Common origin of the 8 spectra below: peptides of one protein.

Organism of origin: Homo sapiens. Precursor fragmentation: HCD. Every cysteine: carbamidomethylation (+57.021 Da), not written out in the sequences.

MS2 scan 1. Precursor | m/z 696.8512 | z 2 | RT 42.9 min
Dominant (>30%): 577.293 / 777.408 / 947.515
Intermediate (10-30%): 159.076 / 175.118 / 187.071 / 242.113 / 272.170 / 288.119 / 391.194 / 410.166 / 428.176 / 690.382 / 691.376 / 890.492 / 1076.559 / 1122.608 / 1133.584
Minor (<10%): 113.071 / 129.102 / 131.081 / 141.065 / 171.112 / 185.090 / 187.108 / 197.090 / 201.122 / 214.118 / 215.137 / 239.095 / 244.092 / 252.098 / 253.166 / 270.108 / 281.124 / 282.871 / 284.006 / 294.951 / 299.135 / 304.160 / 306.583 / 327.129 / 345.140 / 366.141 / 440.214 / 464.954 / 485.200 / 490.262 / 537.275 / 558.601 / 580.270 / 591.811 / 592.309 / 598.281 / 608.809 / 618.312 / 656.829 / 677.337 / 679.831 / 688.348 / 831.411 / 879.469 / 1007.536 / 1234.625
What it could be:
- GTTGEGLSLSVSER - 99%
Fragment matches: a2 131.081, b2-H2O 141.065, b2 159.076, GL internal 171.112, y1 175.118, GE internal 187.071, SV internal 187.108, LS internal 201.122, b3-H2O 242.113, GEG internal 244.092, TGE-H2O internal 270.108, TGE internal 288.119, b4-H2O 299.135, y2 304.160, TGEG internal 345.140, y3 391.194, b5-H2O 428.176, b6-H2O 485.200, y4 490.262, y5 577.293, b7-H2O 598.281, y12-H2O^2 608.809, y6 690.382, y7 777.408, y8 890.492, y9 947.515, y10 1076.559, y11 1133.584, y12 1234.625

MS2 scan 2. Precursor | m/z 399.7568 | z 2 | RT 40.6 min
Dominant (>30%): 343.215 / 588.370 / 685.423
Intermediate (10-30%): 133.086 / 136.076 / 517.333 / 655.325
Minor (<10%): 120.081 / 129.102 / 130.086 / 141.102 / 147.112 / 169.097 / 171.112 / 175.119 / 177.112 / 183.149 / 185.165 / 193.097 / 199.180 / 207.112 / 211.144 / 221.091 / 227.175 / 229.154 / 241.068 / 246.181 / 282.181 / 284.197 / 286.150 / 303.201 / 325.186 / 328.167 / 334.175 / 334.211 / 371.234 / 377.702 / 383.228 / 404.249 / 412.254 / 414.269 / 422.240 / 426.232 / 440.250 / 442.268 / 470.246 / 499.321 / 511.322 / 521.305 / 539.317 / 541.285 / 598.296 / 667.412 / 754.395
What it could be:
- IPALTGVK - 99%
Fragment matches: y1-H2O 129.102, y1-NH3 130.086, PA-CO internal 141.102, y1 147.112, PA internal 169.097, a2 183.149, b2 211.144, y2-NH3 229.154, y2 246.181, b3 282.181, y3 303.201, y7-H2O^2 334.211, y7^2 343.215, PALT internal 383.228, y4 404.249, PALTG internal 440.250, y5-H2O 499.321, y5 517.333, PALTGV internal 539.317, y6 588.370, y7-H2O 667.412, y7 685.423

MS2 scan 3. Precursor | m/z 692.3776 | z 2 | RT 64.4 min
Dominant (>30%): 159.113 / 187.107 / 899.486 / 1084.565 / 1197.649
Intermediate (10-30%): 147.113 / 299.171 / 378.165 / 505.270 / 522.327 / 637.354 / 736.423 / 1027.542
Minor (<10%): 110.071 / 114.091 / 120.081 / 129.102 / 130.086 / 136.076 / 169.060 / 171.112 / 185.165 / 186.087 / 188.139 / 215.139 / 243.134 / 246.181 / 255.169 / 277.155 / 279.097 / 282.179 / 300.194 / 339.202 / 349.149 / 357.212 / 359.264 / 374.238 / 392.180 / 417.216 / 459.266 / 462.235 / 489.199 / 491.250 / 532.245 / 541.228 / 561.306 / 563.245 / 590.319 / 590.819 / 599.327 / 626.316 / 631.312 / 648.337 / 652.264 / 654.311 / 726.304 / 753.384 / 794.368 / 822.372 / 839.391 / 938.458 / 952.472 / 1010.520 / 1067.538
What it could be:
- SVIGQYVDYLVK - 99%
Fragment matches: y1-H2O 129.102, y1-NH3 130.086, Imm-Y 136.076, y1 147.113, a2 159.113, IG internal 171.112, GQ internal 186.087, b2 187.107, y2 246.181, YL internal 277.155, DY internal 279.097, b3-H2O 282.179, IGQ internal 299.171, b3 300.194, b4-H2O 339.202, GQY internal 349.149, b4 357.212, y3 359.264, YVD internal 378.165, DYL internal 392.180, IGQY internal 462.235, VDYL internal 491.250, y8-H2O^2 505.270, y4 522.327, YVDY internal 541.228, y10-H2O^2 590.319, y10-NH3^2 590.819, y10^2 599.327, b6-NH3 631.312, y5 637.354, b6 648.337, y6 736.423, y7 899.486, y8-NH3 1010.520, y8 1027.542, y9-NH3 1067.538, y9 1084.565, y10 1197.649

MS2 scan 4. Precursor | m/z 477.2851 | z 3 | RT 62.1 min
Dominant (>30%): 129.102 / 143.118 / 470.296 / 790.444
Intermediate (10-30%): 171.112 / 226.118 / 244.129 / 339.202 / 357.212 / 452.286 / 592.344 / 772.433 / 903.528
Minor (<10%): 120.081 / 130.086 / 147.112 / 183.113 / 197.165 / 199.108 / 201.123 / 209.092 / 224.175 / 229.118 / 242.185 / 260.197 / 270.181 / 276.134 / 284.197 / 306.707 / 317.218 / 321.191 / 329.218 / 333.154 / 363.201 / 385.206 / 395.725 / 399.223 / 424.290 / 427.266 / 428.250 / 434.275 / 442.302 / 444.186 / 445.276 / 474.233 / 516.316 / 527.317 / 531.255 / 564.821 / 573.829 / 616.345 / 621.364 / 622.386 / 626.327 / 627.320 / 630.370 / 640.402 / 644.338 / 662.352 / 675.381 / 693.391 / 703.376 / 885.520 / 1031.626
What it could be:
- GILDKIPTFQGLK - 99%
Fragment matches: Imm-F 120.081, y1-H2O 129.102, y1-NH3 130.086, a2 143.118, y1 147.112, b2 171.112, PT internal 199.108, LD-CO internal 201.123, LD internal 229.118, y2-H2O 242.185, DK internal 244.129, y2 260.197, FQ internal 276.134, b3 284.197, y3 317.218, FQG internal 333.154, LDK internal 357.212, y7^2 395.725, b4 399.223, y4-H2O 427.266, y4-NH3 428.250, y4 445.276, ILDK internal 470.296, PTFQ internal 474.233, y9^2 516.316, b5 527.317, PTFQG internal 531.255, y10-H2O^2 564.821, y10^2 573.829, y5 592.344, y11-H2O^2 621.364, b6-H2O 622.386, y11^2 630.370, b6 640.402, PTFQGL internal 644.338, y6-H2O 675.381, y6 693.391, y7-H2O 772.433, y7 790.444, y8-H2O 885.520, y8 903.528, y9 1031.626

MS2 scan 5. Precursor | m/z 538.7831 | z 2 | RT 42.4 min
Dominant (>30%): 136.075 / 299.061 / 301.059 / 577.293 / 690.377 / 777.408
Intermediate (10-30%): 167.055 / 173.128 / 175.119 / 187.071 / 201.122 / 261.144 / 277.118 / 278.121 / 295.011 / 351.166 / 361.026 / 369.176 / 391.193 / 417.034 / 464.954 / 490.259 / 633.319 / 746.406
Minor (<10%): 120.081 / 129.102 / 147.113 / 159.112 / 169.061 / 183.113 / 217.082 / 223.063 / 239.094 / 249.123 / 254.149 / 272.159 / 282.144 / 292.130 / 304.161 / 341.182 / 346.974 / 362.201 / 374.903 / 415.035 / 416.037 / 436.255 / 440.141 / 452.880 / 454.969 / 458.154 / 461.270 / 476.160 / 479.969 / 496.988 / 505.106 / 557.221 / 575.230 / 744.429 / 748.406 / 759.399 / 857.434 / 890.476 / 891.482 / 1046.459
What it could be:
- EGLSLSVSER - 99%
Fragment matches: b2-H2O 169.061, y1 175.119, b2 187.071, a3 272.159, b3-H2O 282.144, y2 304.161, b4-H2O 369.176, y3 391.193, y4 490.259, y5 577.293, y6 690.377, y7-H2O 759.399, y7 777.408

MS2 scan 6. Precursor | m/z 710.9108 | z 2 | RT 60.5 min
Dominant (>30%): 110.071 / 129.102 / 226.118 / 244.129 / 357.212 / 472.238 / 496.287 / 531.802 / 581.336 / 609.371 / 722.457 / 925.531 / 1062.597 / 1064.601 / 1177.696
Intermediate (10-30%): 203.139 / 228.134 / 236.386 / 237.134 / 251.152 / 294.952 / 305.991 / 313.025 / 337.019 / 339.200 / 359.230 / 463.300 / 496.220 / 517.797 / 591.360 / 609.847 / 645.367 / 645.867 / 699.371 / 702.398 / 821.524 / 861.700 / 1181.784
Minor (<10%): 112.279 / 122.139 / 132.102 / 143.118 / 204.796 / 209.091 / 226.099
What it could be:
- DKLDQVIIHVGAL - 99%
Fragment matches: Imm-H 110.071, y1 132.102, y2 203.139, b2-H2O 226.118, QV internal 228.134, HV internal 237.134, b2 244.129, IH internal 251.152, b3-H2O 339.200, b3 357.212, y4 359.230, VIIH internal 463.300, b4 472.238, y5 496.287, b9^2 531.802, b10^2 581.336, y6 609.371, b11^2 609.847, b12^2 645.367, b12^2 isotope 645.867, b6 699.371, precursor-NH3^2 702.398, y7 722.457, y8 821.524, b8 925.531, b9 1062.597, y10 1064.601, y11 1177.696

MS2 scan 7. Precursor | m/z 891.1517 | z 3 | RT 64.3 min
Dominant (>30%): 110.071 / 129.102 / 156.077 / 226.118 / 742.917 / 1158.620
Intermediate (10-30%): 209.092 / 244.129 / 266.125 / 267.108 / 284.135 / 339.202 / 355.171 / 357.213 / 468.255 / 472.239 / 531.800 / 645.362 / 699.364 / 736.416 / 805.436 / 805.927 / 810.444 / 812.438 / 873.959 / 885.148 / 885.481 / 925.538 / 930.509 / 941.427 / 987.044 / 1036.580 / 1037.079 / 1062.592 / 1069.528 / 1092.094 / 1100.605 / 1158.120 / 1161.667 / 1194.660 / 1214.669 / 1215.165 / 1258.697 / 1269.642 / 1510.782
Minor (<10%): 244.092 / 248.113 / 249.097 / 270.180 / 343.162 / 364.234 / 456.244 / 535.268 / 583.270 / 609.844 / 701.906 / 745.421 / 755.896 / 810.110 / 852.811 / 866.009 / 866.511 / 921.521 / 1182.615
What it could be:
- DKLDQVIIHVGALSLKESQELAQH - 99%
Fragment matches: Imm-H 110.071, y1 156.077, b2-H2O 226.118, DQ internal 244.092, b2 244.129, y2-H2O 266.125, y2-NH3 267.108, y2 284.135, b3-H2O 339.202, DQV internal 343.162, y3 355.171, b3 357.213, IIH internal 364.234, LDQV internal 456.244, y4 468.255, b4 472.239, b9^2 531.800, y9^2 535.268, b5-NH3 583.270, b11^2 609.844, b12^2 645.362, b6 699.364, b13^2 701.906, b14-H2O^2 736.416, b14^2 745.421, y14^2 755.896, y15^2 805.436, y22^3 810.110, y22^3 isotope 810.444, y23^3 852.811, b16^2 866.009, b16^2 isotope 866.511, y16^2 873.959, precursor-H2O^3 885.148, precursor-NH3^3 885.481, b17-H2O^2 921.521, b8 925.538, y17^2 930.509, y8 941.427, y18^2 987.044, y19^2 1036.580, y19^2 isotope 1037.079, b9 1062.592, y9 1069.528, y20-NH3^2 1092.094, y20^2 1100.605, y21^2 1158.120, y21^2 isotope 1158.620, b10 1161.667, y10 1182.615, b22^2 1194.660, y22^2 1214.669, y22^2 isotope 1215.165, b23^2 1258.697, y11 1269.642, y14 1510.782

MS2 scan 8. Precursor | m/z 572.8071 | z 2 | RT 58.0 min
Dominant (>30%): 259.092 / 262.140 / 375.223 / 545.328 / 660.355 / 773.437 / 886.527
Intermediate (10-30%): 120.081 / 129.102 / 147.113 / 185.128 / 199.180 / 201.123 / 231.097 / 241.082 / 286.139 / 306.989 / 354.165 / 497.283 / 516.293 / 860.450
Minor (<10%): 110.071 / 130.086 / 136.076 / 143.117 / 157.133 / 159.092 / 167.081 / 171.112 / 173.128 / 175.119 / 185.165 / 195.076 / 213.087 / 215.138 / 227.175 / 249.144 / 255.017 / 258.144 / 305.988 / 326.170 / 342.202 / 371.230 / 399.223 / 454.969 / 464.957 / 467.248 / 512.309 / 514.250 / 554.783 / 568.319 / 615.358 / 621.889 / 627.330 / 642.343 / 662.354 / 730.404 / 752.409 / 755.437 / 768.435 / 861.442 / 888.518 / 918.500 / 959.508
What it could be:
- EELLDGILDK - 99%
Fragment matches: y1-H2O 129.102, y1-NH3 130.086, GI-CO internal 143.117, y1 147.113, GI internal 171.112, LL-CO internal 199.180, LL internal 227.175, a2 231.097, b2-H2O 241.082, b2 259.092, y2 262.140, LDG internal 286.139, LLD internal 342.202, b3-H2O 354.165, y3 375.223, LLDG internal 399.223, b4-H2O 467.248, y5 545.328, y6-H2O 642.343, y6 660.355, y7 773.437, y8 886.527

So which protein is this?
N-acetylneuraminate lyase (NPL, Q9BXD5).

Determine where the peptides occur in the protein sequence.
SVIGQYVDYLVK (28-39), GTTGEGLSLSVSER (50-63), EGLSLSVSER (54-63), DKLDQVIIHVGAL (76-88), DKLDQVIIHVGALSLKESQELAQH (76-99), IPALTGVK (145-152), EELLDGILDK (156-165), GILDKIPTFQGLK (161-173).

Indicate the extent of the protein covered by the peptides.
Covered: 76 of 320 residues = 24%.